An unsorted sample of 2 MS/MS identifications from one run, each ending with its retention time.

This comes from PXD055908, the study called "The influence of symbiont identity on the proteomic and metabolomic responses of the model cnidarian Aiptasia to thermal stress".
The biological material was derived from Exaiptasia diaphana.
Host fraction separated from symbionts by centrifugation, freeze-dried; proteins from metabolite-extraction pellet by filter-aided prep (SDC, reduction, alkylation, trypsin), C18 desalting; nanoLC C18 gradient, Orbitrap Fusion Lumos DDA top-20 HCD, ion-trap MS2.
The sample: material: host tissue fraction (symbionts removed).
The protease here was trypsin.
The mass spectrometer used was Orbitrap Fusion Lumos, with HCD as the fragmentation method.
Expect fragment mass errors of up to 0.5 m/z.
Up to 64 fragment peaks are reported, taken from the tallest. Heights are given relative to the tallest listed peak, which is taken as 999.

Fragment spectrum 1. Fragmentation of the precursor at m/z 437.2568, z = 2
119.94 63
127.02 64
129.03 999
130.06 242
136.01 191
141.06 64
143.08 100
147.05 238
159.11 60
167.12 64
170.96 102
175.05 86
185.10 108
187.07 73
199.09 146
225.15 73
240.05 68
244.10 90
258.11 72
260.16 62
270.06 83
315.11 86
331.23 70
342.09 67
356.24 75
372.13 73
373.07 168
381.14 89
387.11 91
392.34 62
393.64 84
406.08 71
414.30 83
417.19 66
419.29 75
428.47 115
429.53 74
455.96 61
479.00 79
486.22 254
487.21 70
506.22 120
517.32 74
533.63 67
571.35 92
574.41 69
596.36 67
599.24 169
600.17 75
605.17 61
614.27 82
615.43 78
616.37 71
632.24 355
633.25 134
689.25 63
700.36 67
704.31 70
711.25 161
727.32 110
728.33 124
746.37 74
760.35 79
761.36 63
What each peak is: 147.05 is y1 +K, 260.16 is y2 +L, 331.23 is y3 +A, 517.32 is y5 +AD, 632.24 is y6 +D, 760.35 is y7 +K, 614.27 is b6, 727.32 is b7 +L, 129.03 is y1-H2O, 225.15 is b2-NH3, 596.36 is b6-H2O, 428.47 is p-H2O^2, 633.25 is y6 iso1
Interpretation: LKDADALK - highly likely
Elution time: 17.0 minutes

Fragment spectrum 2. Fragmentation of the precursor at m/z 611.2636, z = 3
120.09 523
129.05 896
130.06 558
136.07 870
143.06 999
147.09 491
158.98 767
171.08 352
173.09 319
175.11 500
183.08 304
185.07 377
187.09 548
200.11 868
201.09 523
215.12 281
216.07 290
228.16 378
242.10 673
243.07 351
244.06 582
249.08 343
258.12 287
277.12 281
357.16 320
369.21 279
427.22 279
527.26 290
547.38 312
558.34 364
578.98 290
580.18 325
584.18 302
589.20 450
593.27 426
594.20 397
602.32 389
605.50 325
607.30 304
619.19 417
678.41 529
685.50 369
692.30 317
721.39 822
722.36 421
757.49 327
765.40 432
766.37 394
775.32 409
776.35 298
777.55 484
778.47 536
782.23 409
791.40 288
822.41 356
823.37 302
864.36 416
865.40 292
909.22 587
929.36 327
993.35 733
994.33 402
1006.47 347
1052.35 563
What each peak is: 175.11 is y1 +R, 369.21 is y2 +H[+57.0215], 692.30 is y4 +C[+57.0215]Y, 909.22 is y6 +GC[+57.0215], 547.38 is y8^2 +AI, 685.50 is y10^2 +LY, 605.50 is p-H2O^3, 136.07 is immonium Y, 158.98 is immonium W
Interpretation: WEM[+15.9949]LYAIGC[+57.0215]C[+57.0215]YH[+57.0215]R - highly likely
Elution time: 58.5 minutes